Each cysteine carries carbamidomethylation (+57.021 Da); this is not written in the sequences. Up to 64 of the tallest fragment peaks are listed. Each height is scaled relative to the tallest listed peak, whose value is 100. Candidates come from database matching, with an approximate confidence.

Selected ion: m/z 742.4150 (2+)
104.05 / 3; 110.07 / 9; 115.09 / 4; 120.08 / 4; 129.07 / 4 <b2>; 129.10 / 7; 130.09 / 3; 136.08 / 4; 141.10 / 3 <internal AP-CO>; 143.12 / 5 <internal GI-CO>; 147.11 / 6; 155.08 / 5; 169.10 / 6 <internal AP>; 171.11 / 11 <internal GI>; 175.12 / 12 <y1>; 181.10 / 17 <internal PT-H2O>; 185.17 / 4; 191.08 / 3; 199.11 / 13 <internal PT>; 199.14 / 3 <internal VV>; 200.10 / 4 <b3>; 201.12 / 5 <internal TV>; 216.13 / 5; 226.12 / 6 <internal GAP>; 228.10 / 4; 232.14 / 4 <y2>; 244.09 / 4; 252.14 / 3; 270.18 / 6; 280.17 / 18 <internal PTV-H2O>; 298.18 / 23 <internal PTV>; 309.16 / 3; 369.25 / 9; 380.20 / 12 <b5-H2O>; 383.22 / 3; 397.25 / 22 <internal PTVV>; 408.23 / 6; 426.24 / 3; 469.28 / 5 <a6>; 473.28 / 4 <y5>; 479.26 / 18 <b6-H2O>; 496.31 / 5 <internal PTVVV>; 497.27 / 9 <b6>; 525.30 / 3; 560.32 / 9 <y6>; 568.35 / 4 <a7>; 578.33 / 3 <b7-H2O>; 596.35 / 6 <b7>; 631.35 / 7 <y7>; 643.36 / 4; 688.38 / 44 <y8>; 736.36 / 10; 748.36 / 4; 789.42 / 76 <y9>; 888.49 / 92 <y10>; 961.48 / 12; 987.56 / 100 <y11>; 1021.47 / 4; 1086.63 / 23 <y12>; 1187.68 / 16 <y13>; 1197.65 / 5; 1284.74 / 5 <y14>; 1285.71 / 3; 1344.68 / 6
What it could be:
#1 AGAPTVVVTGASAGIGR: high
Chemical formula: C63H110N20O21 | Calculated monoisotopic mass: 1482.8154 Da | Mass error: +0.0 ppm | Intensity explained: 80% | Backbone bonds with an ion: 13 of 16 | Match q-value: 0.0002 | Protein match: Fatty acyl-CoA reductase (acr3, A0ABY3ZE03) | Location: 7-23 | Species: Streptomyces rimosus | Order taken from the database: A1-G2, A13-I15

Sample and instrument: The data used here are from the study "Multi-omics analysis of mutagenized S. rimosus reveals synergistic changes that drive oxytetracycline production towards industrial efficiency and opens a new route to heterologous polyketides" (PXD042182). Species sampled: Streptomyces rimosus subsp. rimosus. Recorded for this sample: material: cells. Digest: trypsin. Data were collected on Q Exactive HF. The peak lists were processed by MaxQuant, which moves fragments of known charge to their 1+ m/z.